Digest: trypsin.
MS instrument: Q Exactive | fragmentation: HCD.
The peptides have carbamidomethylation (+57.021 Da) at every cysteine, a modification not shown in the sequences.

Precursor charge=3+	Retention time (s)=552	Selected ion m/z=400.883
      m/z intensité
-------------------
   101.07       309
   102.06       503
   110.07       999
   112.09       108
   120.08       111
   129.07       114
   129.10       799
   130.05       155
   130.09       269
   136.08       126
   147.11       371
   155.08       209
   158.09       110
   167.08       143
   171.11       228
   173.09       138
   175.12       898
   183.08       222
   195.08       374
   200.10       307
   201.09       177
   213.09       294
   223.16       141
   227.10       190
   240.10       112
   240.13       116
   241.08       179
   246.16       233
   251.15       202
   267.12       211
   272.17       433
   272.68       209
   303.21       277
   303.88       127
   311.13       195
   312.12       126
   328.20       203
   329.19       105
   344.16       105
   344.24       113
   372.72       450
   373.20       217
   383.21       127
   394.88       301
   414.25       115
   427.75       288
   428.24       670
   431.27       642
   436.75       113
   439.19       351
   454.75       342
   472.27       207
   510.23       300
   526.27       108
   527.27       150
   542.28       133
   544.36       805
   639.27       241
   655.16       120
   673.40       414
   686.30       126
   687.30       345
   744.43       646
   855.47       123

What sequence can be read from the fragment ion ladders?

A neutral mass of 1199.627 Da follows from the precursor at m/z 400.883 with charge 3+.

The y ladder begins at 19.018 (water plus a proton) and is read from the C-terminus:
y1 175.12: +156.10 = R
y2 303.21: +128.09 = K
y3 431.27: +128.06 = Q
y4 544.36: +113.09 = L/I
y5 673.40: +129.04 = E
y6 744.43: +71.03 = A
The whole peptide (MH+) lies 456.20 above the last y ion, matching an unresolved gap

That gives (456.20 Da)AELQKR; these steps do not settle the rest. Each L may be isoleucine.

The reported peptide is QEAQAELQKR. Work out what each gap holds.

The gap of 456.20 is QEAQ, calculated 456.197.
Peptide mass: 1199.626 Da (calculated).

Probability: 99%
Fragment annotation:
101.07,a_1
102.06,imm E
112.09,imm R-NH3
158.09,y_1-NH3
173.09,int(EA-CO)
175.12,y_1
183.08,int(EA-H2O)
200.10,int(AQ)
201.09,int(EA)
240.10,b_2-H2O
241.08,b_2-NH3
272.68,y_4 2+
303.21,y_2
311.13,b_3-H2O
312.12,b_3-NH3
328.20,y_5-H2O 2+
372.72,y_6 2+
394.88,p-H2O 3+
414.25,y_3-NH3
427.75,y_7-H2O 2+
428.24,y_7-NH3 2+
431.27,y_3
436.75,y_7 2+
439.19,b_4-H2O
472.27,y_8 2+
510.23,b_5-H2O
544.36,y_4
639.27,b_6-H2O
673.40,y_5
744.43,y_6
855.47,y_7-NH3